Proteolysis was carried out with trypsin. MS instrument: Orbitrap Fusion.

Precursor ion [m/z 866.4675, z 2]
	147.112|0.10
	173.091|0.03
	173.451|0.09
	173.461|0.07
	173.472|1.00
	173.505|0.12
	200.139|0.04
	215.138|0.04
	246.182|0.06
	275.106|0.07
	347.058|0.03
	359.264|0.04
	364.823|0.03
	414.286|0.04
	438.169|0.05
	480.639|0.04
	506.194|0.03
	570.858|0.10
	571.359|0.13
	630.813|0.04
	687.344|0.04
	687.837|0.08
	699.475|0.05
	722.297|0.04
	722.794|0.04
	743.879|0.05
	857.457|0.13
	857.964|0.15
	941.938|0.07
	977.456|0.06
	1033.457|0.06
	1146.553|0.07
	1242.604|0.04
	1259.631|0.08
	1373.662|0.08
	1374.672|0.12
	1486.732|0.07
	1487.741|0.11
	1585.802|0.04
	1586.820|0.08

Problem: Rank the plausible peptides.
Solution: EAFEDVRADLLNLVK - high

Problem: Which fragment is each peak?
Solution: 147.112 = y1; 173.091 = a2; 246.182 = y2; 359.264 = y3; 570.858 = y10^2; 571.359 = y10^2 M+1; 687.344 = b12^2; 699.475 = y6; 743.879 = b13^2; 857.457 = p-H2O^2; 857.964 = p-NH3^2; 1033.457 = b9; 1146.553 = b10; 1242.604 = b11-NH3; 1259.631 = b11; 1373.662 = b12; 1374.672 = b12 M+1; 1486.732 = b13; 1487.741 = b13 M+1; 1585.802 = b14